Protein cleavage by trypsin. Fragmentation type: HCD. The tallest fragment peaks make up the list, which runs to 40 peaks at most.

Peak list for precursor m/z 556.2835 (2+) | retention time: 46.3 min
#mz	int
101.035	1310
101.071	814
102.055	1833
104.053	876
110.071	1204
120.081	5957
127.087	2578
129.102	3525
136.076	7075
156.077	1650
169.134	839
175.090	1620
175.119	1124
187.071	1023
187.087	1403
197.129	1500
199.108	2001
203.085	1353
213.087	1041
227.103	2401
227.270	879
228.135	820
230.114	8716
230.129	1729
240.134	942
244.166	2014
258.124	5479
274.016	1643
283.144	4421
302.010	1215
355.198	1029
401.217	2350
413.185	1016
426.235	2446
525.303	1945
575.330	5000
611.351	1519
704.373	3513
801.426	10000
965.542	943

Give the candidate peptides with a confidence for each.
FYPEWLTR
Confidence: 0.98

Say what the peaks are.
- 102.055: imm. E
- 120.081: imm. F
- 136.076: imm. Y
- 175.119: y1
- 283.144: a2
- 401.217: y6(2+)
- 413.185: internal PEW
- 575.330: y4
- 704.373: y5
- 801.426: y6

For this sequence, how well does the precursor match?
m/z (calc) = 556.2822; error = +2.4 ppm.

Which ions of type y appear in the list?
y1, y4, y5 and y6.

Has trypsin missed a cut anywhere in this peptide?
None present.

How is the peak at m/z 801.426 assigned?
What appears at m/z 801.426 is y6, namely the last 6 residues (PEWLTR), charge 1+.